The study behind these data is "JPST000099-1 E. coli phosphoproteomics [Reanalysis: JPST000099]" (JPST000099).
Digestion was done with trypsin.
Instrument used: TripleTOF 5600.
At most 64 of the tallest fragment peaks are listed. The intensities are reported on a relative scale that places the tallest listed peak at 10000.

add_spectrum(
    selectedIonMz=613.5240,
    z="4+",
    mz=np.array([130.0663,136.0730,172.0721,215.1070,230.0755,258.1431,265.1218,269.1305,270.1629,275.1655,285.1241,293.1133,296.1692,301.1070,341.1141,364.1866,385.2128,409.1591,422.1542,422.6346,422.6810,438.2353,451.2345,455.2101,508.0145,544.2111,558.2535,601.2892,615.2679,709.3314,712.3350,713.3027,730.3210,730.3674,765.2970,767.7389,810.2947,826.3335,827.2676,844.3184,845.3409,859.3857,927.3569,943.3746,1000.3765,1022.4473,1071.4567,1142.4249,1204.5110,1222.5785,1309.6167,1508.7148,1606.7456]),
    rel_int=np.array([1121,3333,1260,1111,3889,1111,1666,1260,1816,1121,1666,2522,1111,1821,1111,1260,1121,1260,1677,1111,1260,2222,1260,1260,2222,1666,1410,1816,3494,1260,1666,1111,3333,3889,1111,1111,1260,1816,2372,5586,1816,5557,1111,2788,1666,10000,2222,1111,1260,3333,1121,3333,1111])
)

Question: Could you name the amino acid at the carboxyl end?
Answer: K = lysine.

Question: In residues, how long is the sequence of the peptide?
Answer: 21 residues long.

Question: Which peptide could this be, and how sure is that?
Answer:
* NGEWQNDVGAASSIYEEYYQK, probability 0.99

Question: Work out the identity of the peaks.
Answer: 136.0730 Imm-Y | 172.0721 b2 | 230.0755 ND internal | 258.1431 y2-17 | 293.1133 YE internal | 364.1866 SIY internal | 422.1542 YEE internal | 438.2353 y3 | 601.2892 y4 | 712.3350 y5-18 | 713.3027 y5-17 | 844.3184 b7 | 859.3857 y6 | 943.3746 b8 | 1022.4473 y7 | 1071.4567 b10 | 1222.5785 y9 | 1309.6167 y10 | 1508.7148 y13

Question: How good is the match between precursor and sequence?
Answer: Calculated m/z 613.5238 implies an error of +0.3 ppm.

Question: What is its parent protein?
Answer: Spermidine/putrescine-binding periplasmic protein (potD, P0AFK9), residues 323 to 343.

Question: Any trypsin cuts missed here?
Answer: No, none.